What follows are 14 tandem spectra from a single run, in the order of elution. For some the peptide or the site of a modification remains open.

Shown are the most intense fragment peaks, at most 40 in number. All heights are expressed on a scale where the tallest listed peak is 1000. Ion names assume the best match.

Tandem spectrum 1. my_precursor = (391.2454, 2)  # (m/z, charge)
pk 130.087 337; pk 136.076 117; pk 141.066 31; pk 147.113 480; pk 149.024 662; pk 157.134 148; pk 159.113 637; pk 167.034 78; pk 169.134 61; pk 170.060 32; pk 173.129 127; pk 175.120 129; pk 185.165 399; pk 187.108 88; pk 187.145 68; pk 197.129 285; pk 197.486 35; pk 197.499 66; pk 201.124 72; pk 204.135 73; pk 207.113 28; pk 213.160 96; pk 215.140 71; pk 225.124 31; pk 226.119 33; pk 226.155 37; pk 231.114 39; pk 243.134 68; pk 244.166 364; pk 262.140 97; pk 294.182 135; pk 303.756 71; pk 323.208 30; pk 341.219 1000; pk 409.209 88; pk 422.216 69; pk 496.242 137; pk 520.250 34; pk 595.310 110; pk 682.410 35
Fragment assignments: 130.087 y1-NH3, 147.113 y1, 169.134 VP-CO internal, 185.165 a2, 197.129 VP internal, 213.160 b2, 215.140 IE-CO internal, 225.124 IE-H2O internal, 226.155 y2-H2O, 243.134 IE internal, 244.166 y2, 294.182 VPP internal, 323.208 y3-H2O, 341.219 y3, 682.410 y6
ID: VIEVPPK
Estimated confidence: 0.99

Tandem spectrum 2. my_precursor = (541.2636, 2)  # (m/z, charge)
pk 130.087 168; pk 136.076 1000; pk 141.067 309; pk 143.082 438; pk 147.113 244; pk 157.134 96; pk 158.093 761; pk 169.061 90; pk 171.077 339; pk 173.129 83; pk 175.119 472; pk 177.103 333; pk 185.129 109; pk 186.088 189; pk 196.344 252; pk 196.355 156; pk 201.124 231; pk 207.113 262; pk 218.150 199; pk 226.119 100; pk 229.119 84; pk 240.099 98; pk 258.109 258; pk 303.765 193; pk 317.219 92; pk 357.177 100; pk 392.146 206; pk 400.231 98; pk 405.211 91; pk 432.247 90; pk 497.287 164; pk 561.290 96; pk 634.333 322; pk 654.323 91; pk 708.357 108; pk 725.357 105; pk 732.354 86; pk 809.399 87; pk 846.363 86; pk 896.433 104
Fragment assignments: 130.087 y1-NH3, 147.113 y1, 158.093 a2, 169.061 b2-NH3, 186.088 b2, 201.124 y2-NH3, 218.150 y2, 317.219 y3, 392.146 FED internal, 405.211 y7 2+, 432.247 y4, 561.290 y5, 708.357 y6, 809.399 y7, 846.363 b8-H2O, 896.433 y8
ID: NASTFEDVAK
Estimated confidence: 0.99

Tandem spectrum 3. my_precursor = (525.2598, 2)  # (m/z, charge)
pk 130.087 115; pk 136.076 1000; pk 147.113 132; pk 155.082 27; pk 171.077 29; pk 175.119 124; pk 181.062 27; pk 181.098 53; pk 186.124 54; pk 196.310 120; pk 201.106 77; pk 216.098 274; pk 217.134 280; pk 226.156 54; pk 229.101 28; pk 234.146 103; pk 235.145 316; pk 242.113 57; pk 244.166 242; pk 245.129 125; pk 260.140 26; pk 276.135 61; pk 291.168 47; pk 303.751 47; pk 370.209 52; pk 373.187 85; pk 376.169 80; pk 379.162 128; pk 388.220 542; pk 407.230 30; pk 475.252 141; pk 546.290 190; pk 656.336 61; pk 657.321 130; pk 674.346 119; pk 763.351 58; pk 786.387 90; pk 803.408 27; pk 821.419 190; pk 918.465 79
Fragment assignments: 130.087 y1-NH3, 147.113 y1, 201.106 a2, 229.101 b2, 234.146 y2, 242.113 SPG internal, 291.168 y3, 370.209 y4-H2O, 373.187 PFQ internal, 376.169 b3, 388.220 y4, 475.252 y5, 546.290 y6, 656.336 y7-H2O, 657.321 y7-NH3, 674.346 y7, 803.408 y8-H2O, 821.419 y8, 918.465 y9
ID: MPFQASPGSK
Estimated confidence: 0.99

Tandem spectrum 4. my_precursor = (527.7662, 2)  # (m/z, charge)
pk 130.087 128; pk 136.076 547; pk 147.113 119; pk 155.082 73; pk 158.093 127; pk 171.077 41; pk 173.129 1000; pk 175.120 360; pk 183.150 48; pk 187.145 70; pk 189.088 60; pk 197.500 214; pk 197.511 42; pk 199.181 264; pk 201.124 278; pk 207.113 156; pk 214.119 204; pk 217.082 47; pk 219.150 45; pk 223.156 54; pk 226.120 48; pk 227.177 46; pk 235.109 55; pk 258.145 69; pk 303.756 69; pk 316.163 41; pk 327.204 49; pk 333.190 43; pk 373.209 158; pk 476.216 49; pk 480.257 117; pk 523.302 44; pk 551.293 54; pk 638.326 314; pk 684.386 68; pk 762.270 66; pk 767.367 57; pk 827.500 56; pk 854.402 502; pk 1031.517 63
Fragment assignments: 158.093 y1-NH3, 173.129 a2, 175.120 y1, 189.088 SE-CO internal, 201.124 b2, 207.113 FS-CO internal, 217.082 SE internal, 235.109 FS internal, 316.163 y3-NH3, 333.190 y3, 480.257 y4, 551.293 y5, 638.326 y6, 767.367 y7, 854.402 y8
ID: SLSESAFSAR
Estimated confidence: 0.99

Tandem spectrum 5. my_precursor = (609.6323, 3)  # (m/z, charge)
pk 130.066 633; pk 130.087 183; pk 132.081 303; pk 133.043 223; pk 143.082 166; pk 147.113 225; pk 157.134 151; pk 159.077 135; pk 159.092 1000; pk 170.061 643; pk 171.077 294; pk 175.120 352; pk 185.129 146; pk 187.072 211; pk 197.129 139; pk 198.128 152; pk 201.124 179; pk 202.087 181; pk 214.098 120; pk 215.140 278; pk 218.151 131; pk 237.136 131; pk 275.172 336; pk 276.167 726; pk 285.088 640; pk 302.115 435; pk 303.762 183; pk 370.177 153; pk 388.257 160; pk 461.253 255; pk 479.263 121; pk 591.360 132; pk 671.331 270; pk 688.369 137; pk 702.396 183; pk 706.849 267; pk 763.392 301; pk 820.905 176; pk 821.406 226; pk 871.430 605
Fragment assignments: 159.092 immonium W, 175.120 y1, 276.167 y2, 302.115 b2, 671.331 y12 2+, 706.849 y13 2+, 763.392 y14 2+, 820.905 y15 2+, 821.406 y15 2+ 13C, 871.430 y8
ID: WDLAGEQRPSPQGETR
Estimated confidence: 0.90

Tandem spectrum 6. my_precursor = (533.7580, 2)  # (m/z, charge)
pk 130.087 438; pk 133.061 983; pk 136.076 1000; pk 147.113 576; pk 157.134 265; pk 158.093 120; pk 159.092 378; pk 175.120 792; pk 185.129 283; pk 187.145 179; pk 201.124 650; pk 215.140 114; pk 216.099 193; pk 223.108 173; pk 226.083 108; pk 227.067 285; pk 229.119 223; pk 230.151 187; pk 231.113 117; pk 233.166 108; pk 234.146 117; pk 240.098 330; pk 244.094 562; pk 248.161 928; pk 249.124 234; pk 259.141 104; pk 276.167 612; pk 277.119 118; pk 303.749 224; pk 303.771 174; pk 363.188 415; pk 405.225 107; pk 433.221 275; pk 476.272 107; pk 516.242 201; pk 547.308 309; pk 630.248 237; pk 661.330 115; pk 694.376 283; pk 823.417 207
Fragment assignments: 130.087 y1-NH3, 147.113 y1, 216.099 a2, 226.083 b2-H2O, 227.067 b2-NH3, 230.151 y2-H2O, 244.094 b2, 248.161 y2, 363.188 y3, 476.272 y4, 547.308 y5, 694.376 y6, 823.417 y7
ID: DQEFAIDTK
Estimated confidence: 0.99

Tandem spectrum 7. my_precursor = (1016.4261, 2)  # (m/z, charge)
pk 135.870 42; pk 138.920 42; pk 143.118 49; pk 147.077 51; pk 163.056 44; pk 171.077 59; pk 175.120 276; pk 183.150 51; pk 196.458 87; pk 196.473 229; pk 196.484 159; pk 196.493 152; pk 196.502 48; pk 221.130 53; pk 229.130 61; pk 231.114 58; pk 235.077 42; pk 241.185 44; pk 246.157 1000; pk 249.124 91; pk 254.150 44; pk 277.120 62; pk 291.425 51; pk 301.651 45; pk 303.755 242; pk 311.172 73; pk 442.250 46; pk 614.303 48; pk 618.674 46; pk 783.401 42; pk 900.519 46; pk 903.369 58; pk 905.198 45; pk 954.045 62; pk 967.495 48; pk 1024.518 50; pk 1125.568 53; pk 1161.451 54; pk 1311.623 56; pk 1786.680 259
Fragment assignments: 175.120 y1, 221.130 a2, 229.130 y2-NH3, 231.114 b2-H2O, 246.157 y2, 249.124 b2, 277.120 FE internal, 614.303 y5-NH3, 903.369 y7-NH3, 1161.451 y9-NH3, 1786.680 b14
ID: FTFEEAEEEC[Carbamidomethyl]ENRDAR
Estimated confidence: 0.60

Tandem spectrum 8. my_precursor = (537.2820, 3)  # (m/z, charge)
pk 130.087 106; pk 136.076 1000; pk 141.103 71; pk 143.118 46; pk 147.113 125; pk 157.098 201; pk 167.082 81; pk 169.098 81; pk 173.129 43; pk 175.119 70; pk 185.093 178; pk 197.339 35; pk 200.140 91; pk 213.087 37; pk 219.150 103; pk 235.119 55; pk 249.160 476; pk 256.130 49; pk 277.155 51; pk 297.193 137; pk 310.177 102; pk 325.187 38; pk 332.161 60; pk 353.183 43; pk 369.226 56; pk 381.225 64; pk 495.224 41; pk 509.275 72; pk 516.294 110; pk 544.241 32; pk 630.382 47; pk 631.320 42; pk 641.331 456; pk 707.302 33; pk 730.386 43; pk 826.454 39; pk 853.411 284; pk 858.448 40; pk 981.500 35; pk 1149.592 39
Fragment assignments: 130.087 y1-NH3, 136.076 immonium Y, 141.103 PA-CO internal, 147.113 y1, 157.098 PS-CO internal, 167.082 PS-H2O internal, 169.098 PA internal, 185.093 PS internal, 200.140 AK internal, 213.087 PD internal, 249.160 a2, 256.130 SPA internal, 277.155 b2, 297.193 PAK internal, 310.177 y2, 332.161 PSF internal, 353.183 PSPA internal, 495.224 PSFY internal, 509.275 PAKPD internal, 544.241 PDPSF internal, 641.331 y5, 707.302 PDPSFY internal, 853.411 y7, 981.500 y8, 1149.592 y10
ID: YLPSPAKPDPSFYK
Estimated confidence: 0.99

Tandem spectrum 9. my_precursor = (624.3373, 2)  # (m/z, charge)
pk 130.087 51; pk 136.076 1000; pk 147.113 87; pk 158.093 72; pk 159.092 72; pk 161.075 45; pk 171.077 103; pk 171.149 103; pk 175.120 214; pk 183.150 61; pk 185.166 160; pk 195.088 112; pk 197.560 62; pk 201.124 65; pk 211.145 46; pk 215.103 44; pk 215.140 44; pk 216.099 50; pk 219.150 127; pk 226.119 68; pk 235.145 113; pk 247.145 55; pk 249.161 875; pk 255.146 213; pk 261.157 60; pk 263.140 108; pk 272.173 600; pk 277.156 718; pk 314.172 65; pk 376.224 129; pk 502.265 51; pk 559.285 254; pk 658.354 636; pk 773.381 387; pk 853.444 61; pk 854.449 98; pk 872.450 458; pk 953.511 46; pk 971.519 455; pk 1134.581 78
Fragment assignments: 136.076 immonium Y, 158.093 y1-NH3, 175.120 y1, 215.103 VD internal, 235.145 YV-CO internal, 249.161 a2, 255.146 y2-NH3, 263.140 YV internal, 272.173 y2, 277.156 b2, 314.172 VVD internal, 376.224 b3, 502.265 y4, 559.285 y5, 658.354 y6, 773.381 y7, 872.450 y8, 953.511 y9-H2O, 971.519 y9, 1134.581 y10
ID: IYVVDVGTEPR
Estimated confidence: 0.99

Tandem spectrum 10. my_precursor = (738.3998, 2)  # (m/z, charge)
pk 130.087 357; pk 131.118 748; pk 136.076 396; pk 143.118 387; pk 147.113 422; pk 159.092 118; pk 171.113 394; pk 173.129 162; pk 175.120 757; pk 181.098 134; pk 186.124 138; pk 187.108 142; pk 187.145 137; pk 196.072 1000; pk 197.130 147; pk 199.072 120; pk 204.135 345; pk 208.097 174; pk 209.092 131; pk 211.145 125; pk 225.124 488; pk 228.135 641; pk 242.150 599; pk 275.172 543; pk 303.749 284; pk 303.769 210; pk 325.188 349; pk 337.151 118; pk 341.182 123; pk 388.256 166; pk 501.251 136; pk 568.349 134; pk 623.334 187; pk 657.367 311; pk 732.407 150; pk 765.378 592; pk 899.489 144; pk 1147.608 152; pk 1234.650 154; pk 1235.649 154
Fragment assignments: 130.087 y1-NH3, 147.113 y1, 186.124 y2-H2O, 187.108 y2-NH3, 204.135 y2, 225.124 b2-NH3, 242.150 b2, 275.172 y3, 388.256 y4, 732.407 y7, 1147.608 y12, 1234.650 y13, 1235.649 y13 13C
ID: LQSGTTGVC[Carbamidomethyl]ALIAGK
Estimated confidence: 0.99

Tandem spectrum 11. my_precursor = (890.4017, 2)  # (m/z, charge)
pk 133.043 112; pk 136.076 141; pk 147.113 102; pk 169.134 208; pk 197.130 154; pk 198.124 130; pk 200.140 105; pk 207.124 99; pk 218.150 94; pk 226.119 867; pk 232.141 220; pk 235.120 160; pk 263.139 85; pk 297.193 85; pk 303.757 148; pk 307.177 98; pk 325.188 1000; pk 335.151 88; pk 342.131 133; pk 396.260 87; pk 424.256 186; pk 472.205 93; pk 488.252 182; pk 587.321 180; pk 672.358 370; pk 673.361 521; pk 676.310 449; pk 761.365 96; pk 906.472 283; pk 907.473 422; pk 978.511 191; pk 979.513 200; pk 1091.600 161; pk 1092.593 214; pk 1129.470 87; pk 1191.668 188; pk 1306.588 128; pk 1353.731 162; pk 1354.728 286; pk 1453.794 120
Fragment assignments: 133.043 immonium C(cam), 232.141 y2, 676.310 y6, 1306.588 y12
ID: EALC[Carbamidomethyl]GC[Carbamidomethyl]SINVPTMDGR
Estimated confidence: 0.60

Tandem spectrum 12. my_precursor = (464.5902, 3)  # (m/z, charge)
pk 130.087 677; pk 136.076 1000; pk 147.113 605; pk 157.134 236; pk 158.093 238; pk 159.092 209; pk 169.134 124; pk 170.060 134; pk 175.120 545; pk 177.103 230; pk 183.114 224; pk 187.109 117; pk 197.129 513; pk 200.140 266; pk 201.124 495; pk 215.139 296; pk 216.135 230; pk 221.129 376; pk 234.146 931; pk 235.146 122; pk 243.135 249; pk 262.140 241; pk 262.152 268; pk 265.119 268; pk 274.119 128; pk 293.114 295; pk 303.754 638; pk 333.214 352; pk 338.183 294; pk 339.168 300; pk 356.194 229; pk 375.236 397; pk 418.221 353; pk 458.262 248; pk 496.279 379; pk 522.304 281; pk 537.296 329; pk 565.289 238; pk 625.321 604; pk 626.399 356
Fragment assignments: 130.087 y1-NH3, 136.076 immonium Y, 147.113 y1, 216.135 y2-H2O, 234.146 y2, 333.214 y3, 338.183 b3-H2O, 339.168 b3-NH3, 356.194 b3, 496.279 y4, 625.321 y5
ID: QINIGGALEYVSK
Estimated confidence: 0.99

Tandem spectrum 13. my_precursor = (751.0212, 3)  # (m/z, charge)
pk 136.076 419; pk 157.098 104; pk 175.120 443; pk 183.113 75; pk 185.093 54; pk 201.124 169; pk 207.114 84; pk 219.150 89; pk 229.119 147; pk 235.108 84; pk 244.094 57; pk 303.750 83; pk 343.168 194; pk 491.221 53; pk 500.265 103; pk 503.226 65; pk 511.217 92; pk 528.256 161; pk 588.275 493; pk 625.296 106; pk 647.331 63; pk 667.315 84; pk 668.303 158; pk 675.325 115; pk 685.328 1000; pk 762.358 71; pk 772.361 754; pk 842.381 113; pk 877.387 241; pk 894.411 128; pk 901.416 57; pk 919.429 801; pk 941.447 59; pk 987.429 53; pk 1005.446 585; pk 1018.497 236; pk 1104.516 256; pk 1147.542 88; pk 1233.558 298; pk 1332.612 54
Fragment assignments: 136.076 immonium Y, 157.098 SP-CO internal, 175.120 y1, 185.093 SP internal, 201.124 VE-CO internal, 207.114 FS-CO internal, 229.119 VE internal, 235.108 FS internal, 244.094 DQ internal, 343.168 y6 2+, 491.221 y4, 500.265 a5, 503.226 b9 2+, 511.217 PPNSD internal, 528.256 b5, 588.275 y5, 647.331 a6, 667.315 y6-H2O, 668.303 y6-NH3, 675.325 b6, 685.328 y6, 762.358 b7, 772.361 y7, 877.387 b8, 901.416 y8-H2O, 919.429 y8, 987.429 b9-H2O, 1005.446 b9, 1018.497 y9, 1104.516 b10, 1147.542 y10, 1233.558 b11
ID: YGGLHFSDQVEVFSPPNSDR
Estimated confidence: 0.99

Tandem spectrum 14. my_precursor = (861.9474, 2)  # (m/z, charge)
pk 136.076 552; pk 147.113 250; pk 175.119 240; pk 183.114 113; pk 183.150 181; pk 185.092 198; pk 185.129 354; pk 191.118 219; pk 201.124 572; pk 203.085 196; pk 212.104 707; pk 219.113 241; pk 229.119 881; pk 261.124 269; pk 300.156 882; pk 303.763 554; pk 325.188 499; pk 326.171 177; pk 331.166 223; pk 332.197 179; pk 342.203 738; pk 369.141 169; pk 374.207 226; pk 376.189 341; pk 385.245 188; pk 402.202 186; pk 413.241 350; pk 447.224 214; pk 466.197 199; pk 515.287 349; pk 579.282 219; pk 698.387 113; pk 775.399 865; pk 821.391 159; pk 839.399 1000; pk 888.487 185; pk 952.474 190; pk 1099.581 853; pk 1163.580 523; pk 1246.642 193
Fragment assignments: 136.076 immonium Y, 147.113 y1, 201.124 a2, 229.119 b2, 300.156 DLA internal, 325.188 PNL internal, 332.197 LAF internal, 342.203 b3, 374.207 LPY internal, 385.245 a4, 402.202 y4-CH4SO, 413.241 b4, 447.224 DLAF internal, 466.197 y4, 515.287 y5-CH4SO, 579.282 y5, 698.387 PNLPYL internal, 775.399 y7-CH4SO, 821.391 y7-H2O, 839.399 y7, 888.487 y8-CH4SO, 952.474 y8, 1099.581 y10-CH4SO, 1163.580 y10, 1246.642 y11-CH4SO
ID: LDLAFPNLPYLM[Oxidation]DGK
Estimated confidence: 0.99

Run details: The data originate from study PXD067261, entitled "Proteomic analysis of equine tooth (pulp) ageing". The sample is from Equus caballus. Sample details: material: dental pulp of cheek tooth; extract: guanidine hydrochloride extract. The digest was prepared with trypsin. Instrument used: Q Exactive HF.